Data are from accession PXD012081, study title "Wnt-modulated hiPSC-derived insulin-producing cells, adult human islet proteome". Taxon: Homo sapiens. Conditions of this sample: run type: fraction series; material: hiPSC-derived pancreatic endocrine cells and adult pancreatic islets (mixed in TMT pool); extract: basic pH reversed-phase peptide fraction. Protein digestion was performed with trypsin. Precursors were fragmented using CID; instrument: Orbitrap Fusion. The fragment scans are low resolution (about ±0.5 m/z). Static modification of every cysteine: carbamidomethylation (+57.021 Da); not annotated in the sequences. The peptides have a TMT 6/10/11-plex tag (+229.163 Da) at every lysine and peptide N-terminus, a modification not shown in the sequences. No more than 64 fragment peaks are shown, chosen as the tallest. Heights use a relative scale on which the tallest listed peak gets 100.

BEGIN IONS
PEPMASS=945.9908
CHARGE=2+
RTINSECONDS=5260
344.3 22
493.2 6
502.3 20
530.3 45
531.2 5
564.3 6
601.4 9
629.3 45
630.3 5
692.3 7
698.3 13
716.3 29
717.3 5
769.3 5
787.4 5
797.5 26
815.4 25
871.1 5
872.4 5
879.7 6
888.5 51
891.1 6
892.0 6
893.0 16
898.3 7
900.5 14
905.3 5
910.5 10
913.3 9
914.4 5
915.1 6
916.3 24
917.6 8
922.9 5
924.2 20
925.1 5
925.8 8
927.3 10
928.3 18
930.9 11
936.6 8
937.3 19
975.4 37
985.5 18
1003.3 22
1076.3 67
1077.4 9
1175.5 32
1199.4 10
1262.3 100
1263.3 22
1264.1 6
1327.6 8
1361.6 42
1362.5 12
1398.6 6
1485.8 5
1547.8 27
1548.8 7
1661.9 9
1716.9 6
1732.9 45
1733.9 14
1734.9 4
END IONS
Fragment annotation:
493.2: y4
564.3: y5 +A
692.3: y6 +Q
888.5: y8 +PV
975.4: y9 +S
1076.3: y10 +T
1175.5: y11 +V
1262.3: y12 +S
1361.6: y13 +V
1547.8: y14 +W
344.3: b1 +N
530.3: b2 +W
629.3: b3 +V
716.3: b4 +S
815.4: b5 +V
916.3: b6 +T
1003.3: b7 +S
1199.4: b9 +PV
1327.6: b10 +Q
1398.6: b11 +A
1485.8: b12 +S
1716.9: b14 +AC
698.3: b4-H2O
797.5: b5-H2O
898.3: b6-H2O
985.5: b7-H2O
502.3: a2
601.4: a3
787.4: a5
531.2: b2 isotope
630.3: b3 isotope
717.3: b4 isotope
1077.4: y10 isotope
1263.3: y12 isotope
1362.5: y13 isotope
1548.8: y14 isotope
Top candidate: NWVSVTSPVQASACR, probability 99%
Mods: only the fixed ones
Theoretical neutral mass: 1889.9621 Da
Share of listed intensity explained: 73%
Bonds covered: 12 of 14
From protein: Pancreatic secretory granule membrane major glycoprotein GP2 (GP2, P55259)